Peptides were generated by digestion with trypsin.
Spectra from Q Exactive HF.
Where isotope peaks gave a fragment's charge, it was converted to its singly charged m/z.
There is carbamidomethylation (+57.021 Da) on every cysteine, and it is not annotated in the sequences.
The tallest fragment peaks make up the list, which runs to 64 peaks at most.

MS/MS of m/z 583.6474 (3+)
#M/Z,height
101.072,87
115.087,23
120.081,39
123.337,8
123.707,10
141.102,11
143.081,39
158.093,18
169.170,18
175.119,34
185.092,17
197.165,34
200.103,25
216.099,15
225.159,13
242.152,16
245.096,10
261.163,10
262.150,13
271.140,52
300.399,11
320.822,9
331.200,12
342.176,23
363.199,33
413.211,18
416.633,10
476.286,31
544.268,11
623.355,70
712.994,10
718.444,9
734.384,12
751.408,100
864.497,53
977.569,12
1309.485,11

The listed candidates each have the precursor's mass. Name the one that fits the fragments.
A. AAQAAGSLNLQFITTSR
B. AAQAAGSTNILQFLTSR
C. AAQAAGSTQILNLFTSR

Answer: B
Number of matched b and y ions: 7 for A, 12 for B and 8 for C.

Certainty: firm, 99%
Assignments: y6 751.408; immonium Q 101.072; y5 623.355; y7 864.497; b3 271.140; b2 143.081; immonium F 120.081; y1 175.119; y3 363.199; y4 476.286; int(AQ) 200.103; a2 115.087; b4 342.176; y1-NH3 158.093; b5 413.211; int(LQ) 242.152; int(TN) 216.099; y2 262.150; y8 977.569; y6-NH3 734.384